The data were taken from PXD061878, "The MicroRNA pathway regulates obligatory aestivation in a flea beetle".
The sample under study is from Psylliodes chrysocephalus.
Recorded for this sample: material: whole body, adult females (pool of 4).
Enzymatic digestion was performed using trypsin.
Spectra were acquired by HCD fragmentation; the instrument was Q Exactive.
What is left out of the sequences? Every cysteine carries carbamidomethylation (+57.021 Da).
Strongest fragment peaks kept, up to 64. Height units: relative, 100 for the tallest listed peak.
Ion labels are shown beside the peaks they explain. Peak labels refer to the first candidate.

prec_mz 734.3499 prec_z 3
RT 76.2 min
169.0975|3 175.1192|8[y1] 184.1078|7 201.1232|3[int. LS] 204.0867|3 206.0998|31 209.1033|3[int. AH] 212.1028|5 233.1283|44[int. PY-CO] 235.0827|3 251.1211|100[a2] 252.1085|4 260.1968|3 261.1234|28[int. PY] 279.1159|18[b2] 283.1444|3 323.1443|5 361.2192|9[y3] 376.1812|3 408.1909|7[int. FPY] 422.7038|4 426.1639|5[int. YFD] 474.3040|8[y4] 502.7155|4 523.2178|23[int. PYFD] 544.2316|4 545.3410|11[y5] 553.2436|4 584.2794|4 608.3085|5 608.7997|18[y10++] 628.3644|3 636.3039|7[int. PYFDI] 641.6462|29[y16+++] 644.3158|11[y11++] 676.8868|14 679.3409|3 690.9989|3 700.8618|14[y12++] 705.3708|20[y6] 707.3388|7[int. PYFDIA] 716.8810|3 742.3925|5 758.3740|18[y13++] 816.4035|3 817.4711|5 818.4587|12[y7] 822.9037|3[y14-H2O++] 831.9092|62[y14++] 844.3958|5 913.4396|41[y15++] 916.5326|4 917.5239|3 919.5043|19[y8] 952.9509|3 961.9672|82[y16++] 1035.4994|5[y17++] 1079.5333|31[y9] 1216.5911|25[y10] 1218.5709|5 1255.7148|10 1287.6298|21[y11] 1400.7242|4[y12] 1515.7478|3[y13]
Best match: MFPYFDIAHCTLCALSVR - 0.99
Mods: only the fixed ones | Calculated monoisotopic mass: 2200.0268 Da | Mass error: +0.5 ppm | Explained intensity: 81% | Bond coverage: 16 of 17 | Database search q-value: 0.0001 | Protein: Trimeric intracellular cation channel type 1B.1 (PSYICH_LOCUS58, A0A9P0CDR7) | Taxon: Psylliodes chrysocephalus | Precursor neutral mass: 2200.028 Da | Order taken from the database: S16-V17